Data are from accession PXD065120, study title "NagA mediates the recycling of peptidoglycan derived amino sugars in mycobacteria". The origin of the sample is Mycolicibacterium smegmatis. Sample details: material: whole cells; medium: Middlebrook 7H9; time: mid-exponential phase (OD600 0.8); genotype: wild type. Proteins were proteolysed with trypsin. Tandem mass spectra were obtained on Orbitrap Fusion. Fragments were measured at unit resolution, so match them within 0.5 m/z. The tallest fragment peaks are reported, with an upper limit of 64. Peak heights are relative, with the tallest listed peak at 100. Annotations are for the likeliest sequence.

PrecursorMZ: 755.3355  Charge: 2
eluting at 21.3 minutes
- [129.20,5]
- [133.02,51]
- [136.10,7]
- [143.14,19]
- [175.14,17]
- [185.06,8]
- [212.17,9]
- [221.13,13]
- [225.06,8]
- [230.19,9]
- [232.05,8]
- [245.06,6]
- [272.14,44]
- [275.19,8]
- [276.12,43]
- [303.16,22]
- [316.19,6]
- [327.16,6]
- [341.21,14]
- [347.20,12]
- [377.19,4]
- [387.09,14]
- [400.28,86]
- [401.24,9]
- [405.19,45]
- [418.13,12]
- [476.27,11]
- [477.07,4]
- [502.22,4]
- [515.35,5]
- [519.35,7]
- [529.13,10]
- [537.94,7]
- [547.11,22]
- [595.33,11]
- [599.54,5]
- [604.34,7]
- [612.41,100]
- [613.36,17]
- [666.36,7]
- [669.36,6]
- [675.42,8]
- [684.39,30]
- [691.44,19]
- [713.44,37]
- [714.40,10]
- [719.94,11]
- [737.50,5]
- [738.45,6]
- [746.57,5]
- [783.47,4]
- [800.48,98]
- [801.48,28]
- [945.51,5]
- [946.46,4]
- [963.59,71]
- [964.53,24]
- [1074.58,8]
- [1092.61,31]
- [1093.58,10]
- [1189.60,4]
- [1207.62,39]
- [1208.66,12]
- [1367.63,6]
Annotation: 175.14 y1 +R | 272.14 y2 +P | 400.28 y3 +K | 515.35 y4 +D | 612.41 y5 +P | 713.44 y6 +T | 800.48 y7 +S | 963.59 y8 +Y | 1092.61 y9 +E | 1207.62 y10 +D | 604.34 y10++ | 1367.63 y11 +C(+57.02) | 684.39 y11++ | 719.94 y12++ +A | 143.14 b2 +AA | 303.16 b3 +C(+57.02) | 418.13 b4 +D | 783.47 y7-NH3 | 945.51 y8-H2O | 1074.58 y9-H2O | 537.94 y9-H2O++ | 1189.60 y10-H2O | 675.42 y11-H2O++ | 529.13 b5-H2O | 275.19 a3 | 519.35 a5 | 547.11 b5 or y9++ | 595.33 y5-NH3 or y10-H2O++ | 746.57 precursor-H2O++ | 136.10 imm(Y) | 401.24 y3 13C | 613.36 y5 13C | 714.40 y6 13C | 801.48 y7 13C | 964.53 y8 13C | 1093.58 y9 13C | 1208.66 y10 13C
Possible peptides:
1) AAC(+57.02)DEYSTPDKPR: almost certain
Mods: carbamidomethylation on C3
Chemical formula: C62H96N18O24S
Calculated monoisotopic mass: 1508.6566 Da
Mass error: -0.1 ppm
Intensity explained: 72%
Precursor neutral mass: 1508.656 Da
Order not fixed by the main ion series: none